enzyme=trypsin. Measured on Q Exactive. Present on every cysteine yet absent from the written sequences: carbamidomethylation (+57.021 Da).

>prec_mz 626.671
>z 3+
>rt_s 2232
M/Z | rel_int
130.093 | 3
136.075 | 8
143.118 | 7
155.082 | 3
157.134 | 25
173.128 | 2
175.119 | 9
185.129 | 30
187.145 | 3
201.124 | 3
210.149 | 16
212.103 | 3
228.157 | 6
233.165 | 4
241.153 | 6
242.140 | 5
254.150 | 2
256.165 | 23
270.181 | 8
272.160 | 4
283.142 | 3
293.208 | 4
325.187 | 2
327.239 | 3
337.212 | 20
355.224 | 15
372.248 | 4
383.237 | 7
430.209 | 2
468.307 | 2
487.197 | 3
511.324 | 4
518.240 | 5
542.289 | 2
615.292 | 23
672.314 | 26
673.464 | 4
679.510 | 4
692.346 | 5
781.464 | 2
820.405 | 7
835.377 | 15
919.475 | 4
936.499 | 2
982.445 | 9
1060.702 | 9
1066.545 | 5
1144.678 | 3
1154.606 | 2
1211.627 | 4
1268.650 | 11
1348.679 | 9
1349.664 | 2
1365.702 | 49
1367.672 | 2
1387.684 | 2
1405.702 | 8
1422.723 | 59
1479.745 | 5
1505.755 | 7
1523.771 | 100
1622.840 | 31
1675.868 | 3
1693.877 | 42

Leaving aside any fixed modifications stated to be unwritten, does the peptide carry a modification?
No.

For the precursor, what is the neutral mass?
1876.991 Da, the result of (m/z minus 1.00728) times 3.

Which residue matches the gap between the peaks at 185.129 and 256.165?
Here the gap is 71.036, a match for alanine (A) with its residue mass of 71.037.

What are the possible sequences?
ALAVTGPGGAFVQGASYRR - 0.99

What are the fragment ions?
y1	175.119
y8	936.499
y9^2	542.289
y10	1154.606
y11	1211.627
y12	1268.650
y13	1365.702
y14	1422.723
y15	1523.771
y16	1622.840
y17	1693.877
b2	185.129
b3	256.165
y6-NH3	692.346
y7-NH3	820.405
y8-NH3	919.475
y9-NH3	1066.545
y13-NH3	1348.679
y14-NH3	1405.702
y15-H2O	1505.755
y17-H2O	1675.868
a2	157.134
internal GP	155.082
internal VT-CO	173.128
internal VT	201.124
internal GPG	212.103
internal AVT-H2O	254.150
internal AVT	272.160
internal PGGA	283.142
internal PGGAF	430.209
imm(Y)	136.075

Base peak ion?
Ion y15 is the peak at m/z 1523.771: the last 15 residues (TGPGGAFVQGASYRR), charge 1+.